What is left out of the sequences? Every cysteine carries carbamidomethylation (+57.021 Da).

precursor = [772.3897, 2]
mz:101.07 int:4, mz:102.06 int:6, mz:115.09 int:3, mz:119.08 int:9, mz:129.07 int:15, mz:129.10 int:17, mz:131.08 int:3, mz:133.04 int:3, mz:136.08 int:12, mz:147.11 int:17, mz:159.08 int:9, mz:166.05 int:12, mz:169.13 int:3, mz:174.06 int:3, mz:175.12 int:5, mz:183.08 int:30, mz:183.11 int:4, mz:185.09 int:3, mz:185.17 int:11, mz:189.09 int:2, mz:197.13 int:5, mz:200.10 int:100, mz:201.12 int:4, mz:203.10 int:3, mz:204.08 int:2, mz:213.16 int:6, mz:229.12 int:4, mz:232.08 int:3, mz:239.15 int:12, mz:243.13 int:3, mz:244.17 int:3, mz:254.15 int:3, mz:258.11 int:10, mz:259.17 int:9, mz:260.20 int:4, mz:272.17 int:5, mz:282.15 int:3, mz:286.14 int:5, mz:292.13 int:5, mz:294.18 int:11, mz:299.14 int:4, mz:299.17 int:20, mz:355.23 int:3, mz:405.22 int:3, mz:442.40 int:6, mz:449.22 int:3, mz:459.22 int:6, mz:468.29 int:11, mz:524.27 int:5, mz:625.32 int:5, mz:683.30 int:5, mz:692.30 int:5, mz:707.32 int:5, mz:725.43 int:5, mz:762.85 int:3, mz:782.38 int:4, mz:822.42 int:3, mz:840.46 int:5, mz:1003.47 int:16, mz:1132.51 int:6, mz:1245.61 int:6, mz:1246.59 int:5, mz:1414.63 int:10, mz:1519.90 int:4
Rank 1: AQVLESTW(kyn)TTEFK (85%)
Mods: oxidation to kynurenine on W8
Molecular formula: C69H106N16O24
Calculated mass: 1542.7566 Da
Error: +5.3 ppm
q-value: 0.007
Protein: Flagellar hook protein FlgE (HMPREF9195_01563, A0AA87NRA0)
Ions assigned:
y1: 147.11
y2: 294.18
y4: 524.27
y5: 625.32
y8: 1003.47
y9: 1132.51
y10: 1245.61
b2: 200.10
b3: 299.17
y1-H2O: 129.10
y3-H2O: 405.22
b2-NH3: 183.08
b3-NH3: 282.15
internal-TT-H2O: 185.09
internal-VL-CO: 185.17
internal-ST: 189.09
internal-TT: 203.10
internal-VL: 213.16
internal-LE: 243.13
internal-TW(kyn): 292.13
Imm-Q: 101.07
Imm-E: 102.06

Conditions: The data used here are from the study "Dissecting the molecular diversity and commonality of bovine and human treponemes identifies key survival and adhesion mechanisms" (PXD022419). Protein cleavage by trypsin. The peptides were measured on Q Exactive.